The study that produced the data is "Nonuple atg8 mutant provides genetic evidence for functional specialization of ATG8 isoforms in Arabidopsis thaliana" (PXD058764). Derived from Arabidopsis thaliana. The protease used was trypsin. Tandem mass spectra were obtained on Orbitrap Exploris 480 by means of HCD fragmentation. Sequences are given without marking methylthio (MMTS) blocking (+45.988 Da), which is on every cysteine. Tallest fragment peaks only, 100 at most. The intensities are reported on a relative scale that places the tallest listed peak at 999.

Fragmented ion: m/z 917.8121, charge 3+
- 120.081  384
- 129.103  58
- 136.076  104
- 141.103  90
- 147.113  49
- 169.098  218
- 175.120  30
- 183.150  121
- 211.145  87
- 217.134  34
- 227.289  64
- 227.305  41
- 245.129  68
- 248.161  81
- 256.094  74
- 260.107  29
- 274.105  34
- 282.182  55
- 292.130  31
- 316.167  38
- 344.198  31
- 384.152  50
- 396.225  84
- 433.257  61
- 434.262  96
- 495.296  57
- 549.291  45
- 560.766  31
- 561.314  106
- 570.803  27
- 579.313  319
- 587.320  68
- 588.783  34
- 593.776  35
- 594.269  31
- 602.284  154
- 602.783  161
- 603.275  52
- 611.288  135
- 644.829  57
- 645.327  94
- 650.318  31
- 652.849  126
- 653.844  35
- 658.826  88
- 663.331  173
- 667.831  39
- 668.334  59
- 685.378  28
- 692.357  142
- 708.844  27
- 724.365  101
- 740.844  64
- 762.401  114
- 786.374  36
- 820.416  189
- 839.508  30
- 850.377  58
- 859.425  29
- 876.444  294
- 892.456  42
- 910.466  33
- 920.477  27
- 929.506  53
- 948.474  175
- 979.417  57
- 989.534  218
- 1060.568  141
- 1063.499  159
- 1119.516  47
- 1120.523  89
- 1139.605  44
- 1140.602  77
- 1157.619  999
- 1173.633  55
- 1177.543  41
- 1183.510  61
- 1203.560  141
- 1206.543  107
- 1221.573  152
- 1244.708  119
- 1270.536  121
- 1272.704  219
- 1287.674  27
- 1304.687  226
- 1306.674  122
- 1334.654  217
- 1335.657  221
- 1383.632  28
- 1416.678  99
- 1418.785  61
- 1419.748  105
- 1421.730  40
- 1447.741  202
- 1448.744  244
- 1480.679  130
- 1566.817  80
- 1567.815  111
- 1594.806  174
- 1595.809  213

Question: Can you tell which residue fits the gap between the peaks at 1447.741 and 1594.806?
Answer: The gap amounts to 147.065; the matching residue is phenylalanine (F) at residue mass 147.068.

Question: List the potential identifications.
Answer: RLYQMQQN[Deamidated]GTLLFPAINVNDSVTK
Confidence: 99%

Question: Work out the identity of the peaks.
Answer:
immonium F: 120.081
y1-H2O: 129.103
immonium Y: 136.076
internal PA-CO: 141.103
y1: 147.113
internal PA: 169.098
b3^2: 217.134
internal FP: 245.129
y2: 248.161
internal N[Deamidated]GT-H2O: 256.094
internal QM: 260.107
internal N[Deamidated]GT: 274.105
internal PAI: 282.182
internal YQ: 292.130
internal FPA: 316.167
internal PAIN: 396.225
b3: 433.257
y4: 434.262
internal PAINV: 495.296
y5: 549.291
b9^2: 560.766
b4: 561.314
y11-NH3^2: 570.803
y11^2: 579.313
b10-H2O^2: 602.284
b10-H2O^2 iso1: 602.783
b10^2: 611.288
y6-H2O: 645.327
y12^2: 652.849
b11-H2O^2: 658.826
y6: 663.331
b11^2: 667.831
b11^2 iso1: 668.334
b5: 692.357
y7: 762.401
b6: 820.416
y8-NH3: 859.425
y8: 876.444
a7: 920.477
b7: 948.474
y9: 989.534
y10: 1060.568
b8: 1063.499
b9: 1120.523
y11-H2O: 1139.605
y11-NH3: 1140.602
y11: 1157.619
b10-H2O: 1203.560
b10: 1221.573
y12: 1304.687
b11: 1334.654
b11 iso1: 1335.657
a12: 1419.748
b12: 1447.741
b12 iso1: 1448.744
a13: 1566.817
a13 iso1: 1567.815
b13: 1594.806
b13 iso1: 1595.809

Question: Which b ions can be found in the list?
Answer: b3, b4, b5, b6, b7, b8, b9, b10, b11, b12 and b13.